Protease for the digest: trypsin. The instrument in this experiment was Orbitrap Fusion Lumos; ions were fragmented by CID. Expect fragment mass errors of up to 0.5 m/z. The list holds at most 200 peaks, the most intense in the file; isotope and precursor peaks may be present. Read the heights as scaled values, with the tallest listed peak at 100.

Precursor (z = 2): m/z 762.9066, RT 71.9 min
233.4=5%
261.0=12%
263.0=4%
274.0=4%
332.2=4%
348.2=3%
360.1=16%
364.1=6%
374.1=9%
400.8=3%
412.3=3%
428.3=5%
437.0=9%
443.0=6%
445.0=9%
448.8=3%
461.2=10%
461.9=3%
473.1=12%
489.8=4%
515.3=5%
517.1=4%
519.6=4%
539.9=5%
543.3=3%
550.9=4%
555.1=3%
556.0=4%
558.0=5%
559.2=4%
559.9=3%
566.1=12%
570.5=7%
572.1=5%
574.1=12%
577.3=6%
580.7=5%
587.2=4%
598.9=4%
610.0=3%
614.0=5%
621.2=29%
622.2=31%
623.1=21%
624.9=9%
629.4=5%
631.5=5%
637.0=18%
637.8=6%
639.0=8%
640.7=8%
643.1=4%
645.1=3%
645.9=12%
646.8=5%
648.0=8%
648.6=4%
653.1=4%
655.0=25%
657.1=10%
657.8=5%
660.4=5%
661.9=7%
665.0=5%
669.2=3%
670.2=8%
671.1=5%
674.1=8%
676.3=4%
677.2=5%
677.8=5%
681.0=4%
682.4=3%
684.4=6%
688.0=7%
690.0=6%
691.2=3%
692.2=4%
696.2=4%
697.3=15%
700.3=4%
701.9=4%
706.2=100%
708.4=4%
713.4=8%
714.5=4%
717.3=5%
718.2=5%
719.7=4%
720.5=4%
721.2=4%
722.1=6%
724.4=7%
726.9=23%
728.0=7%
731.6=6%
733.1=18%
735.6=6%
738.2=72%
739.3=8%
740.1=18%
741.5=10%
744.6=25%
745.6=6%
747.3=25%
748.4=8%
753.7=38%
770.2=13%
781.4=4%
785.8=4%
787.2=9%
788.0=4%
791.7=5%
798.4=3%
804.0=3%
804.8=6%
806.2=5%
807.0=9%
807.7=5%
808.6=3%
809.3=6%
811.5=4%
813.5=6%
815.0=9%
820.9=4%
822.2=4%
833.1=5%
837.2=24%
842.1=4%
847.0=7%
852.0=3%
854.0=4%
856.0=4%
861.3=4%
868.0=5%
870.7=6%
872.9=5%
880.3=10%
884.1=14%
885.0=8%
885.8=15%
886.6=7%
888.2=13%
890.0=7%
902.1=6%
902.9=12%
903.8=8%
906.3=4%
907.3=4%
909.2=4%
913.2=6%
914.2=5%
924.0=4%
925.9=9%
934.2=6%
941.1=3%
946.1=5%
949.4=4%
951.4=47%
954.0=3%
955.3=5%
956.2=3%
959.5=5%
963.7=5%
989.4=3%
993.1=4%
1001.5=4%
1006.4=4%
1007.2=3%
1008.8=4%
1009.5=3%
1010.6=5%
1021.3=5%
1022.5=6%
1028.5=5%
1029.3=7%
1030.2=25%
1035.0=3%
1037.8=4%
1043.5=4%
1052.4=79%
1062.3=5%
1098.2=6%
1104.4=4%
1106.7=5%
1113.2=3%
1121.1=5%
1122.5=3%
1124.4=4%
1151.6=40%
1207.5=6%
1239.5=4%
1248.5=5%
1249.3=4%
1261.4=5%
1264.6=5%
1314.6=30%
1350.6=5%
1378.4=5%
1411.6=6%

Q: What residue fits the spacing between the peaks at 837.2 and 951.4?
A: Observed difference: 114.2. Matching residue: asparagine (N). Residue mass: 114.0.

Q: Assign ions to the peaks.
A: 274.0 = y2; 437.0 = y3; 566.1 = y4; 637.0 = y5; 738.2 = y6; 837.2 = y7; 951.4 = y8; 1052.4 = y9; 1151.6 = y10; 1314.6 = y11; 1411.6 = y12; 706.2 = y12^2+; 374.1 = b3; 473.1 = b4; 574.1 = b5; 787.2 = b7; 888.2 = b8; 1350.6 = b12; 670.2 = b6-18; 770.2 = b7-17; 445.0 = a4; 753.7 = prec-18^2+; 739.3 = y6 isotope; 788.0 = b7 isotope

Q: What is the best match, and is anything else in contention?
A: IPYVTNVTAEYVR
Probability correct: 99%

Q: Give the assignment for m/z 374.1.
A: m/z 374.1 = b3; the first 3 residues (IPY), charge 1+.